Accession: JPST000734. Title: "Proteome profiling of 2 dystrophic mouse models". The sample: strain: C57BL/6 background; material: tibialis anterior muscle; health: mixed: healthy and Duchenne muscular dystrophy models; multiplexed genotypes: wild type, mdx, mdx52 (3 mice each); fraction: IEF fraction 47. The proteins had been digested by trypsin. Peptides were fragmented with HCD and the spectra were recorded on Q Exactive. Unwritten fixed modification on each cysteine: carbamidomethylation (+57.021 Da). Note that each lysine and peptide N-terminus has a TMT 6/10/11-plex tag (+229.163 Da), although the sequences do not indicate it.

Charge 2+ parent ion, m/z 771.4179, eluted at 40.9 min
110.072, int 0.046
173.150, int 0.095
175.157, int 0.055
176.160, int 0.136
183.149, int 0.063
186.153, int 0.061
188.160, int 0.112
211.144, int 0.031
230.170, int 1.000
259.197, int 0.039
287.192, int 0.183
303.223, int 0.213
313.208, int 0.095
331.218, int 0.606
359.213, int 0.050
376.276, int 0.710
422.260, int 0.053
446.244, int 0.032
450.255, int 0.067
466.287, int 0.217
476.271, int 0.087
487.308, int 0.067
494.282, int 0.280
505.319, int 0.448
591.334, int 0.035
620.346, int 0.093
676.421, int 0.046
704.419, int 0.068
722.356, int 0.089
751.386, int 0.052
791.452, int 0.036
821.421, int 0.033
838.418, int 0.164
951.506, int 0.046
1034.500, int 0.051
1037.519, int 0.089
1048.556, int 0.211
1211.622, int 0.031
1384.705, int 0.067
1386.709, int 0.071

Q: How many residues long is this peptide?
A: A total of 9 residues.

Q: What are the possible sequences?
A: TYPISMDEK (confidence 0.99)

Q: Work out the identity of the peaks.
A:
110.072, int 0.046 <?>
173.150, int 0.095 <?>
175.157, int 0.055 <?>
176.160, int 0.136 <?>
183.149, int 0.063 <internal PI-CO>
186.153, int 0.061 <?>
188.160, int 0.112 <?>
211.144, int 0.031 <internal PI>
230.170, int 1.000 <cleaved tag>
259.197, int 0.039 <?>
287.192, int 0.183 <?>
303.223, int 0.213 <a1>
313.208, int 0.095 <?>
331.218, int 0.606 <b1>
359.213, int 0.050 <?>
376.276, int 0.710 <y1>
422.260, int 0.053 <?>
446.244, int 0.032 <?>
450.255, int 0.067 <?>
466.287, int 0.217 <a2>
476.271, int 0.087 <b2-H2O>
487.308, int 0.067 <y2-H2O>
494.282, int 0.280 <b2>
505.319, int 0.448 <y2>
591.334, int 0.035 <b3>
620.346, int 0.093 <y3>
676.421, int 0.046 <a4>
704.419, int 0.068 <b4>
722.356, int 0.089 <?>
751.386, int 0.052 <y4>
791.452, int 0.036 <b5>
821.421, int 0.033 <?>
838.418, int 0.164 <y5>
951.506, int 0.046 <y6>
1034.500, int 0.051 <?>
1037.519, int 0.089 <b7>
1048.556, int 0.211 <y7>
1211.622, int 0.031 <y8>
1384.705, int 0.067 <?>
1386.709, int 0.071 <?>

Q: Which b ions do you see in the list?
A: b1, b2, b3, b4, b5 and b7.

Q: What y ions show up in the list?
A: y1, y2, y3, y4, y5, y6, y7 and y8.